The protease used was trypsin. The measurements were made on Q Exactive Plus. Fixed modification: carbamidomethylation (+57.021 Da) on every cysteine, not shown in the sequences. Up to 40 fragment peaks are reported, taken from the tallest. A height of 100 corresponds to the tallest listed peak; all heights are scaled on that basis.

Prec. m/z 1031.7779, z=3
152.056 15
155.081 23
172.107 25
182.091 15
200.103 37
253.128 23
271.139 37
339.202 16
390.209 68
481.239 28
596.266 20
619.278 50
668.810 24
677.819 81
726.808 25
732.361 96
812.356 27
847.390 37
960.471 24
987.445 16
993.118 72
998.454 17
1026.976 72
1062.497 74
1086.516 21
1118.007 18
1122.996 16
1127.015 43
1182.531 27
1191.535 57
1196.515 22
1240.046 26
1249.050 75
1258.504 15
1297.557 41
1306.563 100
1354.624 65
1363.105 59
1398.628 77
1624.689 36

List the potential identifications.
  QAALDDEEAGGRPAMEPGNGS(ph)LDLGGDSAGR | 99%

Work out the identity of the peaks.
internal PG 155.081, a2 172.107, b2-H2O 182.091, b2 200.103, b3-H2O 253.128, b3 271.139, y4 390.209, b5-H2O 481.239, b6-H2O 596.266, y7 619.278, y15-H3PO4 2+ 677.819, y15 2+ 726.808, y8 732.361, b16-H2O 2+ 812.356, y9 847.390, y10 960.471, y22-H3PO4 2+ 1026.976, y23-H3PO4 2+ 1062.497, y12-H3PO4 1086.516, y24-H3PO4 2+ 1127.015, y25-H3PO4 2+ 1191.535, b12-NH3 1196.515, y26-H3PO4 2+ 1249.050, y27-H3PO4 2+ 1306.563, y15-H3PO4 1354.624, y28-H3PO4 2+ 1363.105, y29-H3PO4 2+ 1398.628, b16-NH3 1624.689

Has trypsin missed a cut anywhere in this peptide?
None present.

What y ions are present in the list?
y4, y7, y8, y9, y10 and y15.